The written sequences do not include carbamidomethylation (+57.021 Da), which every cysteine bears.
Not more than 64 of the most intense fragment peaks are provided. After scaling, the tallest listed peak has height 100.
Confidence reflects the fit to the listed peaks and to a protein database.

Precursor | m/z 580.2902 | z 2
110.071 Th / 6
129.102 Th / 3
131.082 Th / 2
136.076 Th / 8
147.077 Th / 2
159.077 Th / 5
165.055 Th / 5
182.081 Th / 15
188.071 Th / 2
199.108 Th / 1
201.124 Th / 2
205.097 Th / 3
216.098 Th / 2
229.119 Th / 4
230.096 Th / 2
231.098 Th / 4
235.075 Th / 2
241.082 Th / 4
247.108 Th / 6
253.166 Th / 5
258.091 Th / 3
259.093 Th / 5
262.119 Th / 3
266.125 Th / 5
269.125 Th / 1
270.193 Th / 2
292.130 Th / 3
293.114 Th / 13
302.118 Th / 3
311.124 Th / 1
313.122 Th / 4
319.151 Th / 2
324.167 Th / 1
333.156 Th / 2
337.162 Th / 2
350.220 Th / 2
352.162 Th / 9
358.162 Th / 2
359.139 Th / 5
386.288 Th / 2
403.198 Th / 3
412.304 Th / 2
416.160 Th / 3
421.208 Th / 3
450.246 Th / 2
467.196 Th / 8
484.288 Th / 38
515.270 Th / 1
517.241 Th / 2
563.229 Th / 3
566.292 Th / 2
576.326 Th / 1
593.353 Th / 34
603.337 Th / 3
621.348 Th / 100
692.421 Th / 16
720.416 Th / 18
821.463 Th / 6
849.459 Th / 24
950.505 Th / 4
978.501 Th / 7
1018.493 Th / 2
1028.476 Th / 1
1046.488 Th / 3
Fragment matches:
182.081: y1
311.124: y2
1046.488: y8
270.193: b2
484.288: b4
621.348: b5
720.416: b6
849.459: b7
978.501: b8
293.114: y2-H2O
1028.476: y8-H2O
253.166: b2-NH3
603.337: b5-H2O
593.353: a5
692.421: a6
821.463: a7
950.505: a8
201.124: internal VE-CO
229.119: internal VE
231.098: internal EE-CO
241.082: internal EE-H2O
259.093: internal EE
352.162: internal VDH
358.162: internal VEE
110.071: imm H
136.076: imm Y
Peptide: IRVDHVEEY
Assignment confidence: confident, 99%
Molecular formula: C51H78N14O17; Theoretical neutral mass: 1158.5669 Da; Matched intensity: 76%; Backbone bonds with an ion: 7 of 8; Measured neutral mass: 1158.566 Da; Termini: one end was not made by the enzyme

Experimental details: The sample analysed here came from Caenorhabditis elegans. Experimental condition: strain: syp-4::ha(ie29); gfp::cosa-1(meIs8); genotype: HA-tagged SYP-4, GFP-tagged COSA-1; material: meiotic nuclei from germline; time: young adult (48 hours after L1); medium: peptone-enriched nematode growth medium with E. coli OP50; treatment: bait: anti-HA antibody (SYP-4::HA); extract: anti-HA immunoprecipitation, in-gel digestion. Enzyme used for proteolysis: chymotrypsin.